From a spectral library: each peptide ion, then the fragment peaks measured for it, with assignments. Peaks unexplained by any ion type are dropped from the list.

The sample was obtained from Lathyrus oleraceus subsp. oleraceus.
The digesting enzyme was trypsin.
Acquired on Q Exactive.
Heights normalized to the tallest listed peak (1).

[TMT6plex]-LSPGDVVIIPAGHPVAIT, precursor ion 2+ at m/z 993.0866
897.524|1.00 <b7>
699.388|0.91 <b5>
1010.609|0.83 <b8>
230.170|0.61 <whole tag>
798.456|0.61 <b6>
1123.694|0.61 <b9>
110.072|0.60 <immonium H>
430.286|0.37 <b2>
268.166|0.35 <PVA internal>
343.254|0.28 <b1>
197.128|0.25 <PV internal>
169.133|0.25 <PV-CO internal>
315.259|0.15 <a1>
363.178|0.14 <PAGH internal>
235.119|0.11 <HP internal>
1485.867|0.09 <b13>
226.118|0.09 <PAG internal>
869.528|0.08 <a7>
381.249|0.08 <PVAI internal>
468.245|0.08 <PGDVV internal>
1348.804|0.07 <b12>
584.359|0.06 <b4>
270.108|0.06 <PGD internal>
402.291|0.06 <a2>
185.128|0.06 <AI internal>
1095.705|0.06 <a9>
460.230|0.06 <PAGHP internal>
791.959|0.05 <b14++>
581.330|0.05 <PGDVVI internal>
559.299|0.05 <PAGHPV internal>
770.466|0.05 <a6>
169.097|0.05 <PA internal>
157.134|0.04 <AI-CO internal>
Probability correct: 0.99